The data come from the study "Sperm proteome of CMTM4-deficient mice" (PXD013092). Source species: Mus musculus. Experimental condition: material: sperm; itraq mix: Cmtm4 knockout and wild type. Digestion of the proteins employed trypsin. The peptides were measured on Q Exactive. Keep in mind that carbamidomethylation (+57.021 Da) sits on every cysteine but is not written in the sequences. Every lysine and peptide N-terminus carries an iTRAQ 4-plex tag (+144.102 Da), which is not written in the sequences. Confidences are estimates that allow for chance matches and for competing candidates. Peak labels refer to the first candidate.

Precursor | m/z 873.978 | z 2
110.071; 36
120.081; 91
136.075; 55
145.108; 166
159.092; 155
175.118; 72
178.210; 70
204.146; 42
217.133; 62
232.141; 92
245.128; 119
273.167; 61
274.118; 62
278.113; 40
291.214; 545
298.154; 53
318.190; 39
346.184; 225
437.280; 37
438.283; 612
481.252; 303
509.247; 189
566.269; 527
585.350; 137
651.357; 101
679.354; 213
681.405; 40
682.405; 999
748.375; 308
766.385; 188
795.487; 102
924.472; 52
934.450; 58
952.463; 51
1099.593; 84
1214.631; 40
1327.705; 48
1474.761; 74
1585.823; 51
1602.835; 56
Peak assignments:
* 682.405 = y4
* 438.283 = y2
* 291.214 = y1
* 566.269 = b4
* 748.375 = b6-H2O
* 481.252 = a3
* 346.184 = b2
* 679.354 = b5
* 509.247 = b3
* 766.385 = b6
* 145.108 = whole tag
* 159.092 = Imm-W
* 585.350 = y3
* 245.128 = int(PF)
* 795.487 = y5
* 651.357 = a5
* 232.141 = b1
* 120.081 = Imm-F
* 274.118 = int(SW)
* 217.133 = int(PF-CO)
* 934.450 = b7-H2O
* 136.075 = Imm-Y
* 924.472 = a7
* 952.463 = b7
* 204.146 = a1
* 278.113 = int(NY)
* 318.190 = a2
Call: SNYGLSWIPFFK
Confidence: high, 99%
Elemental formula: C81[13C]6H123N17[15N]2O19; Explained intensity: 88%; Backbone bonds with an ion: 11 of 11; From protein: Spermatogenesis associated 31 subfamily D, member 1C (Spata31d1c, E9QAF1); Location: 615-626; Species: Mus musculus; Neutral mass: 1745.941 Da; Stretches of unproven order: none